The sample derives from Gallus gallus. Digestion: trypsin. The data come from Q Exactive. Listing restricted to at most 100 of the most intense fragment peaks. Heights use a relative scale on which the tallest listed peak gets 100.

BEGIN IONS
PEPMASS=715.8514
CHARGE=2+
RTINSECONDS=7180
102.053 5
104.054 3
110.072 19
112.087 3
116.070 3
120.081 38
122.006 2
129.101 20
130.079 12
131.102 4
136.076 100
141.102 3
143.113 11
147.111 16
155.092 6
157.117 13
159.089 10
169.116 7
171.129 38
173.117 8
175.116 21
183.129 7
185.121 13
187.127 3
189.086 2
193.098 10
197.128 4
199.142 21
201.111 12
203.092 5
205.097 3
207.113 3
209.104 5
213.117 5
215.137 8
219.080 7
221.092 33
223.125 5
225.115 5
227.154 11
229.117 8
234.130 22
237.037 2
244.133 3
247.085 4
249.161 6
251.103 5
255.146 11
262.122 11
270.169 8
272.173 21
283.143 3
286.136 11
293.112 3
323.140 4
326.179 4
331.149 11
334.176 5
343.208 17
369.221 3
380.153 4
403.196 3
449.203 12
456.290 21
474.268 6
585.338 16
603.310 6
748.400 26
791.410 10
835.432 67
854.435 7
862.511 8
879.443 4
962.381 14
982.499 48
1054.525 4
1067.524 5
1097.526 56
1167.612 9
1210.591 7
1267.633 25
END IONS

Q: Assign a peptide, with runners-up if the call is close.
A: YGLDFSYELAPR
How sure: near certain

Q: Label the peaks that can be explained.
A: 272.173: y2; 343.208: y3; 456.290: y4; 585.338: y5; 748.400: y6; 835.432: y7; 982.499: y8; 1097.526: y9; 1267.633: y11; 221.092: b2; 334.176: b3; 449.203: b4; 255.146: y2-NH3; 326.179: y3-NH3; 193.098: a2; 229.117: internal LD; 251.103: internal SY; 293.112: internal YE; 112.087: immonium R-NH3; 120.081: immonium F; 136.076: immonium Y

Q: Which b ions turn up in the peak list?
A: b2, b3 and b4.

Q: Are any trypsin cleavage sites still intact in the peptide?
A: Zero missed sites.